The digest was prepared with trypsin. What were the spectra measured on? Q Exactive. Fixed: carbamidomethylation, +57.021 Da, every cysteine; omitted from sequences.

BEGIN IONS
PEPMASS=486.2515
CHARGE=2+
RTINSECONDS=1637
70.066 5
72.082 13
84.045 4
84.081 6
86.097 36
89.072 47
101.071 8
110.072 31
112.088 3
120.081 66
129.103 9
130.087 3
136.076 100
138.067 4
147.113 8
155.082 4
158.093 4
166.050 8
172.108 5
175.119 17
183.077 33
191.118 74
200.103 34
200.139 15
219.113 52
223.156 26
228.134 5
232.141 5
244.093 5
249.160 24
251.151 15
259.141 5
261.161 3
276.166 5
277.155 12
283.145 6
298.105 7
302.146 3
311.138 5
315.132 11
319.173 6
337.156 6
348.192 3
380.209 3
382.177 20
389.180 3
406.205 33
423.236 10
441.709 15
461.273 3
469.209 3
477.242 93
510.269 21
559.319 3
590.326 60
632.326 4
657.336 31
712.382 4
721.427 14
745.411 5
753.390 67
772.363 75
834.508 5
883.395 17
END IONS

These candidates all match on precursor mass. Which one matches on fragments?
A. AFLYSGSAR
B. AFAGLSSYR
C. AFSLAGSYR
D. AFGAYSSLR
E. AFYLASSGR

Answer: E

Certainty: secure, 99%
Matched peaks:
imm L/I	86.097
imm R-NH3	112.088
imm F	120.081
imm Y	136.076
y1-NH3	158.093
y1	175.119
a2	191.118
b2	219.113
y2	232.141
int. YL-CO	249.160
int. YL	277.155
int. FY-CO	283.145
y3-NH3	302.146
int. FY	311.138
y3	319.173
int. YLA	348.192
b3	382.177
y4-NH3	389.180
y4	406.205
y5	477.242
y6	590.326
y7	753.390